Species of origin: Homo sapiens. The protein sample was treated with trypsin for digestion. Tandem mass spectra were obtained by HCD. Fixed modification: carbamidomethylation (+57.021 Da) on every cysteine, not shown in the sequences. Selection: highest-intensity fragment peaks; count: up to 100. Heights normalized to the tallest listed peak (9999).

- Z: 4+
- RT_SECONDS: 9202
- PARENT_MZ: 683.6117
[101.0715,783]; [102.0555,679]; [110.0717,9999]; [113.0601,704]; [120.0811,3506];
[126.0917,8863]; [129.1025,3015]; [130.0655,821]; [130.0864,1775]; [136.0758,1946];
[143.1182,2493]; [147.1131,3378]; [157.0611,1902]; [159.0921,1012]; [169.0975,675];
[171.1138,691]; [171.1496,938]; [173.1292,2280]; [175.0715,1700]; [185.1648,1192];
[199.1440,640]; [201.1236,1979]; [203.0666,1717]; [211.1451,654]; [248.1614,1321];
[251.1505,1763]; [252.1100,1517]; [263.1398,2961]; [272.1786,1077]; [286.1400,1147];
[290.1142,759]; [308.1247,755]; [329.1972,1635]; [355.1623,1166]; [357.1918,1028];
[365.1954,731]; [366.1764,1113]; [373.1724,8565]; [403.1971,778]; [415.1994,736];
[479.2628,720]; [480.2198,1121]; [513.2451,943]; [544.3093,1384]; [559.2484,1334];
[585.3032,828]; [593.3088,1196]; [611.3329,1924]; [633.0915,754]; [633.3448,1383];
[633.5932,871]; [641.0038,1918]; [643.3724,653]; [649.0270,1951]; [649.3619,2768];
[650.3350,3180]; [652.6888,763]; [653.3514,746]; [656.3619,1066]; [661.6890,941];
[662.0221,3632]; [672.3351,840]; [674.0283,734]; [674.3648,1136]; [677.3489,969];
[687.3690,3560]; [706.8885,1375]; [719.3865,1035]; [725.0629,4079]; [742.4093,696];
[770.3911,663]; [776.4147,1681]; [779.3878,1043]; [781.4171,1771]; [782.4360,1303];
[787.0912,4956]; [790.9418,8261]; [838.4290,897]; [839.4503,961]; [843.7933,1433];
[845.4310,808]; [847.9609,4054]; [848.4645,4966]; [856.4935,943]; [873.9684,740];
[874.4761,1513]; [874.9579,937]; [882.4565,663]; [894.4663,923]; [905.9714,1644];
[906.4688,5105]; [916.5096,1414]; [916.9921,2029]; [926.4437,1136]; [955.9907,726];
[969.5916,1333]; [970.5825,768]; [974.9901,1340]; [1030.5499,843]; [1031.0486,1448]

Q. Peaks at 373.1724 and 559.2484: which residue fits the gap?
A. It works out to 186.0760, which fits tryptophan (W) (residue mass 186.0793).

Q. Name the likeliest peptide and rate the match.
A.
  [Acetyl]-SDKWIDIHNPATNEVIGRVPQATK [strong, 85%]
  SDK[Acetyl]WIDIHNPATNEVIGRVPQATK [very weak, 10%]

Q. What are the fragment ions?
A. 101.07 immonium Q, 102.06 a1, 110.07 immonium H, 129.10 y1-H2O, 130.09 y1-NH3, 147.11 y1, 159.09 immonium W, 248.16 y2, 355.16 b3-H2O, 365.20 int IHN, 366.18 int DIH, 373.17 b3, 415.20 int WID, 479.26 int IDIH, 480.22 int DIHN, 544.31 y5, 559.25 b4, 611.33 y17^3+, 643.37 y6, 649.03 y18^3+, 649.36 y18^3+ iso1, 656.36 y12^2+, 672.34 b5, 687.37 y19^3+, 706.89 y13^2+, 725.06 y20^3+, 742.41 y14^2+, 782.44 y15-NH3^2+, 787.09 y21^3+, 790.94 y15^2+, 839.45 y16-NH3^2+, 847.96 y16^2+, 848.46 y16^2+ iso1, 856.49 y8, 916.51 y17^2+, 969.59 y9, 1030.55 y19^2+, 1031.05 y19^2+ iso1

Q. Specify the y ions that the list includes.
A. y1, y2, y5, y6, y8, y9, y12, y13, y14, y15, y16, y17, y18, y19, y20 and y21.

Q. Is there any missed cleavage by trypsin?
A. Missed after K3 and R18; count 2.

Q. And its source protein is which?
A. Methylmalonate-semialdehyde/malonate-semialdehyde dehydrogenase [acylating], mitochondrial (ALDH6A1, Q02252), residues 53 to 76.

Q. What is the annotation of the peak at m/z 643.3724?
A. The peak at m/z 643.3724 is assigned to y6, which represents the last 6 residues (VPQATK), charge 1+.